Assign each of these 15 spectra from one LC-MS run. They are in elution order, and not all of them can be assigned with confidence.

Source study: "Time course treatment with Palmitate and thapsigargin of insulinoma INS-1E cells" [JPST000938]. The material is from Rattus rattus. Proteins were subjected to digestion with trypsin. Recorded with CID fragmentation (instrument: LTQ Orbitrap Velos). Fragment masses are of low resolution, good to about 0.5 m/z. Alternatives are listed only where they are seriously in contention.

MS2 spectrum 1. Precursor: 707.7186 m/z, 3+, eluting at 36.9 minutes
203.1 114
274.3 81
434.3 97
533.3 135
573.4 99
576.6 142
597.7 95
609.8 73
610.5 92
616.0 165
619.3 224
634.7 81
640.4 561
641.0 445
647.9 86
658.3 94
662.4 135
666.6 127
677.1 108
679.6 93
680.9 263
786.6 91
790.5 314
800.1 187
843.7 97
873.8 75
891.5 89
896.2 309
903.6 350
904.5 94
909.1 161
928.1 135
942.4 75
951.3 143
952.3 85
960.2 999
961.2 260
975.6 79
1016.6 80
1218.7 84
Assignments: y2 +PS (203.1), y5 +QK(+304.21)Q (891.5), y8 +M(+15.99)T(-18.01)P (1218.7), y8(2+) (609.8), y9(2+) +L (666.6), b1 +(+304.21)-E (434.3), b2 +V (533.3), b3 +E (662.4), b4 +Q (790.5), b5 +L (903.6), b8(2+) +M(+15.99)T(-18.01)P (616.0), b10(2+) +QK(+304.21) (896.2), b11(2+) +Q (960.2), b11-18(2+) (951.3), b5 isotope (904.5)
Peptide: (+304.21)-EVEQLM(+15.99)T(-18.01)PQK(+304.21)QPS (65%); or (+304.21)-EVEQLMT(-18.01)P(+15.99)QK(+304.21)QPS (10%); or another sequence or form (25%)
Precursor neutral mass: 2120.134 Da

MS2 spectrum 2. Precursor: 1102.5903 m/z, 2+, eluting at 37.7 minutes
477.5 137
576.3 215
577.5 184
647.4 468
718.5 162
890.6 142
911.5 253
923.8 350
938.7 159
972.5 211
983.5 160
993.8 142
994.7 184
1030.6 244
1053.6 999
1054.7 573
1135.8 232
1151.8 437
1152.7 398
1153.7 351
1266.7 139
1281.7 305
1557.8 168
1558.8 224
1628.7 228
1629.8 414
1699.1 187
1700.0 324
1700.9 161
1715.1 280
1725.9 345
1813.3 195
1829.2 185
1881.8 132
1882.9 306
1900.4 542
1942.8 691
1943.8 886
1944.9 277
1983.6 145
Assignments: y5 (923.8), y7 +VE (1151.8), y8 +D (1266.7), y11 +AGY (1557.8), y12 +A (1628.7), y13 +A (1700.0), b3 +(+304.21)-SLA (576.3), b4 +A (647.4), b5 +A (718.5), b7 +GY (938.7), b8 +D (1053.6), b10 +VE (1281.7), b13 +K(+304.21)NN(+0.98) (1942.8), a2 (477.5), b8 isotope (1054.7), y13 isotope (1700.9), b13 isotope (1943.8)
Peptide: (+304.21)-SLAAAGYDVEK(+304.21)NN(+0.98)SR (70%); or (+304.21)-SLAAAGYDVEK(+304.21)N(+0.98)NSR (30%)
Precursor neutral mass: 2203.166 Da

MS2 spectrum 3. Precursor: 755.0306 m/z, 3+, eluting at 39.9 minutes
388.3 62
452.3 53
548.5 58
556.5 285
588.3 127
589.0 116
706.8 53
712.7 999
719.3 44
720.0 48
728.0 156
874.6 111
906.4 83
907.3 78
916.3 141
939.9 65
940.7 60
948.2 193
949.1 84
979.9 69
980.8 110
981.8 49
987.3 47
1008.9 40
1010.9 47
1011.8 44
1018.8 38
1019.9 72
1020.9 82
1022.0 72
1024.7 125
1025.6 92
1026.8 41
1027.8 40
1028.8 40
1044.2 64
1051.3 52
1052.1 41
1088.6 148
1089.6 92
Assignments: y6(2+) (588.3), y8(2+) +FD (719.3), y12(2+) (906.4), b1 +(+304.21)-M(+15.99) (452.3), b7 (1088.6), b7 isotope (1089.6)
Peptide: (+304.21)-M(+15.99)TGSEFDFEEM(+31.99)K(+304.21)R (40%); or another sequence or form (60%)
Precursor neutral mass: 2262.070 Da

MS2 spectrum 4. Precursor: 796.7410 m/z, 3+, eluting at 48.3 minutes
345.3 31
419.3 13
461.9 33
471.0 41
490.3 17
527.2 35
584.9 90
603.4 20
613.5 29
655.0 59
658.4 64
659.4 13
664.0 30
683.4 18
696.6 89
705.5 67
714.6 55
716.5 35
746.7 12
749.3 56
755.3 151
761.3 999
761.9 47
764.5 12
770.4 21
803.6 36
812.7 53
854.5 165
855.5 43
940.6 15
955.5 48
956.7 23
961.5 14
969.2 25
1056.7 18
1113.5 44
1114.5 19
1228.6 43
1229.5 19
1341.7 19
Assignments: y3 +IGR (345.3), y6 +C(+57.02)ED (749.3), b1 +(+304.21)-N (419.3), b3 +AL (603.4), b4 +I (716.5), b5 +S (803.6), b6 +H (940.6), b6(2+) (471.0), b8(2+) +LD (584.9), b9(2+) +G (613.5), b10(2+) +T (664.0), b11(2+) +T (714.6), b10-18(2+) (655.0), b11-18(2+) (705.5), b12-18(2+) (761.9)
Peptide: (+304.21)-NALISHLDGTTP(+15.99)VC(+57.02)EDIGR (70%); or another sequence or form (30%)
Precursor neutral mass: 2387.201 Da

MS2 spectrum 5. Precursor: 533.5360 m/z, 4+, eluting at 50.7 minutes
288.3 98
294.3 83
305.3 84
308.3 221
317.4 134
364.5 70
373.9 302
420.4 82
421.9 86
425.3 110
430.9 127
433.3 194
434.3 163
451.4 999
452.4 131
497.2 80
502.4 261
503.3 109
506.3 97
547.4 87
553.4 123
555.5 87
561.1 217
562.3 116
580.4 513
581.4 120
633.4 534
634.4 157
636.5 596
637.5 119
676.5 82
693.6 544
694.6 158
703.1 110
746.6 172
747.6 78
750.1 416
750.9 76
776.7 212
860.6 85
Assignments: y1 +K(+304.21) (451.4), y2 +E (580.4), y3(2+) +F (364.5), y7(2+) (636.5), y8(2+) +N (693.6), y9(2+) +I (750.1), b1 +(+304.21)-Q (433.3), b3 +SI (633.4), b4 +I (746.6), b4(2+) (373.9), b5 +N (860.6), b9(2+) (703.1), b10(2+) +F (776.7), b2-18 (502.4), y1 isotope (452.4), y2 isotope (581.4), b3 isotope (634.4), b4 isotope (747.6)
Peptide: (+304.21)-QSIINPDW(+31.99)NFEK(+304.21) (85%); or another sequence or form (15%)
Theoretical neutral mass: 2130.1207 Da | Bond coverage: 7 of 11 | Precursor neutral mass: 2130.115 Da

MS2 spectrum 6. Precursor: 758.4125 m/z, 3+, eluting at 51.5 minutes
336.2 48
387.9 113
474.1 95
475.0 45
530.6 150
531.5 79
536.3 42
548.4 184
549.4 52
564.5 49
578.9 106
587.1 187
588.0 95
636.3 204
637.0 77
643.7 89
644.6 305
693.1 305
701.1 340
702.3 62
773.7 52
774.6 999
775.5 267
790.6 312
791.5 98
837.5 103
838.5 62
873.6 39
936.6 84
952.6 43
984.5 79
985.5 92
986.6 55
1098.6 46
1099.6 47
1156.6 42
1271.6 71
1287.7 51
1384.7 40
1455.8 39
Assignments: y2 +PK(+304.21) (548.4), y4 +PE (774.6), y4(2+) (387.9), y5 +V (873.6), b6 (952.6), b8(2+) +GY (587.1), b9 +D (1287.7), b9(2+) (644.6), b10(2+) +L (701.1), y2 isotope (549.4), y4 isotope (775.5)
Peptide: (+304.21)-GM(+31.99)NTLVGYDLVPEPK(+304.21) (35%); or another sequence or form (65%)
Precursor neutral mass: 2272.216 Da

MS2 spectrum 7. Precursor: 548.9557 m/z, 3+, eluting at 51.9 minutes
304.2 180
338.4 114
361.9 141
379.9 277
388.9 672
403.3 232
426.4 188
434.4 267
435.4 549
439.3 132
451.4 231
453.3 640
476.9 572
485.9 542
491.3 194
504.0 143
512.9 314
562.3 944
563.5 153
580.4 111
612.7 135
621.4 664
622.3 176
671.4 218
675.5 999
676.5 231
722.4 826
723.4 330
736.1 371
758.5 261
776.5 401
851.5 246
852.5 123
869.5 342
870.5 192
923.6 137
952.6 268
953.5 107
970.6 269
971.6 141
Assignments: y2 +ER (304.2), y3 +V (403.3), y4 +W(+31.99) (621.4), y5 +T (722.4), y5(2+) (361.9), y6 +F (869.5), y6(2+) (435.4), y7 +T (970.6), y7(2+) (485.9), b1 +(+304.21)-E (434.4), b2 +G (491.3), b3 +A (562.3), b4 +I (675.5), b4(2+) (338.4), b5 +T (776.5), b5(2+) (388.9), b6 +F (923.6), b7(2+) +T (512.9), b9(2+) +W(+31.99)V (671.4), b10(2+) +E (736.1), y6-18 (851.5), y6-18(2+) (426.4), b5-18 (758.5), b5-18(2+) (379.9), b6-18(2+) (453.3), b7-18(2+) (504.0), b3 isotope (563.5), y4 isotope (622.3), b4 isotope (676.5), y5 isotope (723.4), y6-18 isotope (852.5), y6 isotope (870.5), y7 isotope (971.6)
Peptide: (+304.21)-EGAITFTW(+31.99)VER (90%)
Theoretical neutral mass: 1643.8462 Da | Bond coverage: 10 of 10 | Precursor neutral mass: 1643.845 Da

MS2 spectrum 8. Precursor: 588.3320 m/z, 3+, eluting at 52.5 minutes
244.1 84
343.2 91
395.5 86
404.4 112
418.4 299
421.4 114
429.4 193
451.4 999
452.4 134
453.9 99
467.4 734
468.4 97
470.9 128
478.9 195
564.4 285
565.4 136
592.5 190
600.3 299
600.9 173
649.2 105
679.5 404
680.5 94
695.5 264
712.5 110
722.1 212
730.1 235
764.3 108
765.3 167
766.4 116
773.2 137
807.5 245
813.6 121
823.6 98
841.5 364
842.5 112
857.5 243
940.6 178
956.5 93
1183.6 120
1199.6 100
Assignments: y1 +K(+304.21) (451.4), y2 +L (564.4), y3 +D (679.5), y4 +Q (807.5), y4(2+) (404.4), y5(2+) +V (453.9), b1 +(+304.21)-I (418.4), b4 +M(+31.99)FE (857.5), b4(2+) (429.4), b5 +V (956.5), b5(2+) (478.9), b7 +QD (1199.6), b7(2+) (600.3), y4-18(2+) (395.5), y1 isotope (452.4), y2 isotope (565.4), y3 isotope (680.5)
Peptide: (+304.21)-IM(+31.99)FEVQDLK(+304.21) (85%); or another sequence or form (15%)
Theoretical neutral mass: 1761.9796 Da | Bond coverage: 6 of 8 | Precursor neutral mass: 1761.974 Da

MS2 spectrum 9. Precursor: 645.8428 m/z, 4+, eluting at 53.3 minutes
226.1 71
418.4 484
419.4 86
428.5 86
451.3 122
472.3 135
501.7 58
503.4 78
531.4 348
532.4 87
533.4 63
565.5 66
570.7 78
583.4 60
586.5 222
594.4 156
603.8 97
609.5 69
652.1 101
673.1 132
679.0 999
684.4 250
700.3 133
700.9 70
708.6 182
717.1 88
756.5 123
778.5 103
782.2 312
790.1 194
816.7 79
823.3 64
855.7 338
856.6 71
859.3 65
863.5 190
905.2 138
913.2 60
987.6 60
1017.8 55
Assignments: y1 +K(+304.21) (451.3), y1(2+) (226.1), y2 +N (565.5), y7(2+) (586.5), y9(2+) +LD (700.3), y10(2+) +Y (782.2), y11(2+) +M(+31.99) (863.5), y12(2+) +V (913.2), y14(3+) +PQ (684.4), b1 +(+304.21)-L (418.4), b2 +L (531.4), b4 +PQ (756.5), b5 +V (855.7), b5(2+) (428.5), a2 (503.4), b1 isotope (419.4), b2 isotope (532.4), b5 isotope (856.6)
Peptide: (+304.21)-LLPQVM(+31.99)YLDGYDRDNK(+304.21) (90%)
Theoretical neutral mass: 2579.3515 Da | Bond coverage: 9 of 15 | Precursor neutral mass: 2579.342 Da

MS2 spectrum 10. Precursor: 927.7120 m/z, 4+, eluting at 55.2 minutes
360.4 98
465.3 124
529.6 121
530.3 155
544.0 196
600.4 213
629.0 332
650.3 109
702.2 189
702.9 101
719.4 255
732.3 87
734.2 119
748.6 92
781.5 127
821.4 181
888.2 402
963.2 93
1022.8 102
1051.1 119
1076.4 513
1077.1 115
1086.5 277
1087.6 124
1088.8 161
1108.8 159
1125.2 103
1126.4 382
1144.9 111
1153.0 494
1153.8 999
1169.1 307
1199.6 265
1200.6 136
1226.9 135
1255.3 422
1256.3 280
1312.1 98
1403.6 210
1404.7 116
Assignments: y7 (734.2), y8 +S (821.4), y17(2+) (1077.1), y20(2+) +MPA (1226.9), y21(2+) +G (1255.3), y22(2+) +L (1312.1), b1 +(+304.21)-C(+57.02) (465.3), b3 +AN (650.3), b6 +C(+57.02)P(+15.99)Y (1086.5), b6(2+) (544.0), b7 +L (1199.6), b7(2+) (600.4), b8(2+) +G (629.0), b15(2+) (1153.0), b6 isotope (1087.6), b7 isotope (1200.6)
Peptide: (+304.21)-C(+57.02)ANC(+57.02)P(+15.99)YLGMPAFK(+304.21)P(+15.99)GEQVLLSSSNLQDA (30%); or (+304.21)-C(+57.02)ANC(+57.02)P(+15.99)YLGM(+15.99)PAFK(+304.21)PGEQVLLSSSNLQDA (5%); or another sequence or form (65%)
Precursor neutral mass: 3706.819 Da

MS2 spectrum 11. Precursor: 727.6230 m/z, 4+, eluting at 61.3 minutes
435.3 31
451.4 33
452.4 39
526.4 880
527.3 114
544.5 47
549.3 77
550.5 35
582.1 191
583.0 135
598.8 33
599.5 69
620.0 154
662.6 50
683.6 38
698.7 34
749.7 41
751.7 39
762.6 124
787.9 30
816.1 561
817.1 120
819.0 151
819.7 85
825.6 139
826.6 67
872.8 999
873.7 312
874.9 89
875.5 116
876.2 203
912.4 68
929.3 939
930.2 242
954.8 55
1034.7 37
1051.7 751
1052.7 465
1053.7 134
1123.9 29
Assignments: y3 +FIR (435.3), y4 +N (549.3), y5 +L (662.6), y6 +Y (825.6), y8 +PE (1051.7), y8(2+) (526.4), b9(2+) (751.7), b10(2+) +E (816.1), b11(2+) +L (872.8), b12(2+) +I (929.3), b15(2+) +PEY (1123.9), y4 isotope (550.5), y6 isotope (826.6), y8 isotope (1052.7)
Peptide: (+304.21)-RVFIM(+31.99)DNC(+57.02)EELIPEYLNFIR (35%); or another sequence or form (65%)
Precursor neutral mass: 2906.463 Da

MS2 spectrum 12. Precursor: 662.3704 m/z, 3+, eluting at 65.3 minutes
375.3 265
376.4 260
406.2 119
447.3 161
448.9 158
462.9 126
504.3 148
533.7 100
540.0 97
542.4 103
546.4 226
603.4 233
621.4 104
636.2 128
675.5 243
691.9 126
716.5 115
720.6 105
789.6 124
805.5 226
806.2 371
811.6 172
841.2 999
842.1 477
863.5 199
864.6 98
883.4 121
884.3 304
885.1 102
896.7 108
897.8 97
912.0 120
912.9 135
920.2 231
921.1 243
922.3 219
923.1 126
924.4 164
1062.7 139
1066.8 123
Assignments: y3 +LSR (375.3), y4 +E (504.3), y5 +V (603.4), y6 +L (716.5), y7 +F (863.5), y12(2+) (720.6), y14(2+) +AV (805.5), b2 +(+304.21)-AA (447.3), b3 +V (546.4), b5 +E(+21.98)N (811.6), b10(2+) (691.9), b12(2+) +VE (806.2), y7 isotope (864.6)
Peptide: (+304.21)-AAVENLPTFLVELSR plus a sodium ion in place of a proton (+21.982 Da), site not determined (90%)
Precursor neutral mass: 1984.089 Da

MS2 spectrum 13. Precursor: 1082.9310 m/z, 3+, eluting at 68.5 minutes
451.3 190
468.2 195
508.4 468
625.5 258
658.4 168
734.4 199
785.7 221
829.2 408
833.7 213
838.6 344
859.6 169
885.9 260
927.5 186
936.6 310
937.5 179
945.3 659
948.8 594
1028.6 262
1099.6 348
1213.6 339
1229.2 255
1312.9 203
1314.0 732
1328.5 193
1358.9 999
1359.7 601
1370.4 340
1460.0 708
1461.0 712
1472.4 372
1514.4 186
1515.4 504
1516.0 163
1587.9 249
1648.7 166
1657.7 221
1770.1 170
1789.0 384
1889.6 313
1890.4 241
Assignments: y1 +K(+304.21) (451.3), y2 +G (508.4), y4 +II (734.4), y5 +V (833.7), y6 +D (948.8), y10 (1358.9), y11 +T (1460.0), b1 +(+304.21)-Y (468.2), b5 (927.5), b6 +T (1028.6), b7 +A (1099.6), b9 +GG (1213.6), b10 +V (1312.9), b12 +FQ (1587.9), b15(2+) +SIT (945.3), b22(2+) (1314.0), b23(2+) +I (1370.4), y14-18 (1770.1), b12-18(2+) (785.7), b13-18(2+) (829.2), y10 isotope (1359.7), y11 isotope (1461.0)
Peptide: (+304.21)-YVW(+31.99)AATAGGVFQSITPAEIDVIIGK(+304.21) (85%); or another sequence or form (15%)
Theoretical neutral mass: 3245.7797 Da | Bond coverage: 15 of 24 | Precursor neutral mass: 3245.771 Da

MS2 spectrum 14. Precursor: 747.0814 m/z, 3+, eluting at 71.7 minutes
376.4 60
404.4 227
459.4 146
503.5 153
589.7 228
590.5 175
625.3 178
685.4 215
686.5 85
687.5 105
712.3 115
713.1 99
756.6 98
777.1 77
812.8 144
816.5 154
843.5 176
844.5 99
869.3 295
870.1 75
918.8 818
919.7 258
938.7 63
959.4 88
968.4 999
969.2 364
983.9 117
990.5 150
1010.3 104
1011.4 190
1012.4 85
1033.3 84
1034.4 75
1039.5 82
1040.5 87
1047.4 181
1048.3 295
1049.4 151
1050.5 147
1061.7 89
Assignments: no assignments
Peptide: unidentified
Precursor neutral mass: 2238.222 Da

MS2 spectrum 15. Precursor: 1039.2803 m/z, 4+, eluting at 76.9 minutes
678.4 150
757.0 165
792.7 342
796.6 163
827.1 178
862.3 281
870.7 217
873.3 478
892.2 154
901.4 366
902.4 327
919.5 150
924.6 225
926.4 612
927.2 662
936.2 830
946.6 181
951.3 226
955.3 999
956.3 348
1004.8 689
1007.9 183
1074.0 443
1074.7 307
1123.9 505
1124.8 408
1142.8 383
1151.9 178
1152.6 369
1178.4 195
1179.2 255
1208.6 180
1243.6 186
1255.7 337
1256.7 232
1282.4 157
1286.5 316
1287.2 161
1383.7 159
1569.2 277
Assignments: y11(2+) (796.6), y13(2+) +LF (926.4), y14(2+) +G (955.3), y18(2+) (1178.4), y20(2+) +SE (1286.5), b6 (924.6), b9 +M(+15.99)AL (1255.7), b10 +Q (1383.7), b17(2+) (1074.0), b18(2+) +V (1123.9), b19(2+) +G (1151.9), b20(2+) +L (1208.6), b21(2+) +F (1282.4), y17(2+) or b8 (1142.8), b9 isotope (1256.7)
Peptide: (+304.21)-FQSSAVM(+15.99)ALQEASEAYLVGLFEDTNLC(+57.02)AIH(+15.99)AK(+304.21) (35%); or another sequence or form (65%)
Precursor neutral mass: 4153.092 Da